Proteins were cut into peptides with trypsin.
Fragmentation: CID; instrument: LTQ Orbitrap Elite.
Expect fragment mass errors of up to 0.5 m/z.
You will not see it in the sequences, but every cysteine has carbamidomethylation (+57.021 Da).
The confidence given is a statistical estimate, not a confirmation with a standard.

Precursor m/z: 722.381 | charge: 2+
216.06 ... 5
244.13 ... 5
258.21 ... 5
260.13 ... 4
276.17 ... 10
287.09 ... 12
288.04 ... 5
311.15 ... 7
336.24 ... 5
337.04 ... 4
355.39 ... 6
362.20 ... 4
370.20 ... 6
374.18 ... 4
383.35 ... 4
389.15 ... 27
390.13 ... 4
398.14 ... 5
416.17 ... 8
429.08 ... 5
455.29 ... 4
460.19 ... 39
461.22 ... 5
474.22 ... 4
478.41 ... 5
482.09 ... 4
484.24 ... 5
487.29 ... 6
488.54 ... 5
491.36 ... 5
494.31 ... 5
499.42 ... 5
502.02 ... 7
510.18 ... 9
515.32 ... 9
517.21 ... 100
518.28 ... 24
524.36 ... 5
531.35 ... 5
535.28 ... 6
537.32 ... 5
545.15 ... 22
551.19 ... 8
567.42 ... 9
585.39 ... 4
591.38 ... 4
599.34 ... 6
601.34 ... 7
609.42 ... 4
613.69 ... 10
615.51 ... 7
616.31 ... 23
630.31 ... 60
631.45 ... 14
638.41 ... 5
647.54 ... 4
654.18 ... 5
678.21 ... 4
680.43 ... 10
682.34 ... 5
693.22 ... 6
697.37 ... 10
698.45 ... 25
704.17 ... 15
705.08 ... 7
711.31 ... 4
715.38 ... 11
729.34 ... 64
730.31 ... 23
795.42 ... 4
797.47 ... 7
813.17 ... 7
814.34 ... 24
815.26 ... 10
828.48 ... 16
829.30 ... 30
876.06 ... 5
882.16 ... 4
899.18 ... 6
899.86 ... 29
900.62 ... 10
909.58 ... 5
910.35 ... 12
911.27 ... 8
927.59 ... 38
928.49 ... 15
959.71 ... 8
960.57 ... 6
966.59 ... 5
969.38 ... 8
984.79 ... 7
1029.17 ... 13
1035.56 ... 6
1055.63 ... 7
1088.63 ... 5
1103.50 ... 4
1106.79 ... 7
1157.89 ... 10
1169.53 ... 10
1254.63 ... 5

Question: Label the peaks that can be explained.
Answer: 276.17: y2, 389.15: y3, 460.19: y4, 517.21: y5, 630.31: y6, 729.34: y7, 828.48: y8, 287.09: b3, 416.17: b4, 545.15: b5, 616.31: b6, 715.38: b7, 814.34: b8, 927.59: b9, 1055.63: b11, 258.21: y2-H2O, 1254.63: y12-H2O, 398.14: b4-H2O, 697.37: b7-H2O, 910.35: b9-NH3, 390.13: y3 M+1, 461.22: y4 M+1, 518.28: y5 M+1, 631.45: y6 M+1, 730.31: y7 M+1, 815.26: b8 M+1, 911.27: b9-NH3 M+1, 928.49: b9 M+1

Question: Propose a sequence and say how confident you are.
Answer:
1) NGDEEAVVLGAITR 99%

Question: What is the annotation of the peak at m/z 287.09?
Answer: m/z: 287.09 | Ion: b3 | Description: the first 3 residues (NGD), charge 1+

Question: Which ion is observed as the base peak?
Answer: The peak at m/z 517.21 is the ion y5, which here means the last 5 residues (GAITR), charge 1+.